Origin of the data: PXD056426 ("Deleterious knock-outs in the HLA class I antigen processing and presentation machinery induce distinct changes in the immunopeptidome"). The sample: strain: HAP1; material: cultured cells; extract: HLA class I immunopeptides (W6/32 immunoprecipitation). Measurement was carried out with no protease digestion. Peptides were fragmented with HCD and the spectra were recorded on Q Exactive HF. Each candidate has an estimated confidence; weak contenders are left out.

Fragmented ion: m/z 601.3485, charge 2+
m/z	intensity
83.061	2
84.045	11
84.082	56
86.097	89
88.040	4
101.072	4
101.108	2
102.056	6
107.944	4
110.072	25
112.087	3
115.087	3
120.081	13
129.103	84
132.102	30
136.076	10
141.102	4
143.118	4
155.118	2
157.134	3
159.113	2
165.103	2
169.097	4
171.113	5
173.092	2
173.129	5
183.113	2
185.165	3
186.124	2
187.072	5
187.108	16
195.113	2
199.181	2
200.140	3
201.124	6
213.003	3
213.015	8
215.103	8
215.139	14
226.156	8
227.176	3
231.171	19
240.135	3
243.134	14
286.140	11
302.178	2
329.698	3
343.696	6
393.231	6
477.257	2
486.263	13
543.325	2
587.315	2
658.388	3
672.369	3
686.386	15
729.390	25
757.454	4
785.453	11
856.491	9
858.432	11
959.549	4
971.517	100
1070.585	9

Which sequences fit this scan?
{"IESRTVVADVL": 0.99}

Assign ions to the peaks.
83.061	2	unassigned
84.045	11	imm(E-H2O)
84.082	56	unassigned
86.097	89	imm(L/I)
88.040	4	imm(D)
101.072	4	unassigned
101.108	2	unassigned
102.056	6	imm(E)
107.944	4	unassigned
110.072	25	unassigned
112.087	3	imm(R-NH3)
115.087	3	unassigned
120.081	13	unassigned
129.103	84	unassigned
132.102	30	y1+
136.076	10	unassigned
141.102	4	unassigned
143.118	4	int(VA-CO)
155.118	2	unassigned
157.134	3	unassigned
159.113	2	unassigned
165.103	2	unassigned
169.097	4	unassigned
171.113	5	int(VA)
173.092	2	unassigned
173.129	5	int(TV-CO)
183.113	2	int(TV-H2O)
185.165	3	unassigned
186.124	2	unassigned
187.072	5	int(AD)
187.108	16	int(DV-CO)
195.113	2	unassigned
199.181	2	unassigned
200.140	3	unassigned
201.124	6	int(TV)
213.003	3	unassigned
213.015	8	unassigned
215.103	8	int(DV)
215.139	14	a2+
226.156	8	unassigned
227.176	3	unassigned
231.171	19	y2+
240.135	3	unassigned
243.134	14	b2+
286.140	11	int(VAD)
302.178	2	unassigned
329.698	3	unassigned
343.696	6	b6++
393.231	6	b7++
477.257	2	b9-H2O++
486.263	13	b4+
543.325	2	unassigned
587.315	2	b5+
658.388	3	a6+
672.369	3	unassigned
686.386	15	b6+
729.390	25	unassigned
757.454	4	a7+
785.453	11	b7+
856.491	9	b8+
858.432	11	unassigned
959.549	4	y9+
971.517	100	b9+
1070.585	9	b10+

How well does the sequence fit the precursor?
The theoretical m/z is 601.3430, which gives an error of +9.2 ppm.

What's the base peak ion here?
mz=971.517; ion=b9+; description=the first 9 residues (IESRTVVAD), charge 1+

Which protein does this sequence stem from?
Unconventional myosin-X (MYO10, Q9HD67), residues 1755 to 1765.